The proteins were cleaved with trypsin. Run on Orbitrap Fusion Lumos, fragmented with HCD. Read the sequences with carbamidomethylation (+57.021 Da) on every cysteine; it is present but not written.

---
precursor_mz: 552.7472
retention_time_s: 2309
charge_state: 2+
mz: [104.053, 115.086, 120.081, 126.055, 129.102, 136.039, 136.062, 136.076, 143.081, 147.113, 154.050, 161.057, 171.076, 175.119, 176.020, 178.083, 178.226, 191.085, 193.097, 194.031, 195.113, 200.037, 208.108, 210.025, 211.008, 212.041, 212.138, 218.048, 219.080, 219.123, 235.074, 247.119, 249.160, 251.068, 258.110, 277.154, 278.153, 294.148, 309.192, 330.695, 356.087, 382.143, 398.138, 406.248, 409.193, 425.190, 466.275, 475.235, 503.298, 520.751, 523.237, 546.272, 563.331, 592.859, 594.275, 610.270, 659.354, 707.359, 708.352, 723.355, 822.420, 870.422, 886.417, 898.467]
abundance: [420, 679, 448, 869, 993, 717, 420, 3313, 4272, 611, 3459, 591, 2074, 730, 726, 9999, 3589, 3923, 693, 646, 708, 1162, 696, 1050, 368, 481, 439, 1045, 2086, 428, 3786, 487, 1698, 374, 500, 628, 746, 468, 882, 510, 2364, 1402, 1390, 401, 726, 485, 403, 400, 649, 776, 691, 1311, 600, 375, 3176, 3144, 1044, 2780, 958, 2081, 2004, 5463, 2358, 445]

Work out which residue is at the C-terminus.
The residue is lysine (K).

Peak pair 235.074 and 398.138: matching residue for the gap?
Measured gap 163.064 versus residue mass 163.063: a match to tyrosine (Y).

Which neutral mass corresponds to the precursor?
Take the m/z, subtract 1.00728, multiply what remains by 2, and you get 1103.480 Da.

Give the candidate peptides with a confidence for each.
SM[+15.9949]YIANMMK
Confidence: 98%
Close rivals: -

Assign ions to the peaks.
104.053 [imm. M], 129.102 [y1-18], 136.076 [imm. Y], 147.113 [y1], 171.076 [b2-64], 235.074 [b2], 278.153 [y2], 398.138 [b3], 409.193 [y3], 520.751 [precursor-64^2+], 523.237 [y4], 594.275 [y5], 707.359 [y6], 870.422 [y7]

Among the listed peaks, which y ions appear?
y1, y2, y3, y4, y5, y6 and y7.

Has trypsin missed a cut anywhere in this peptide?
There are none.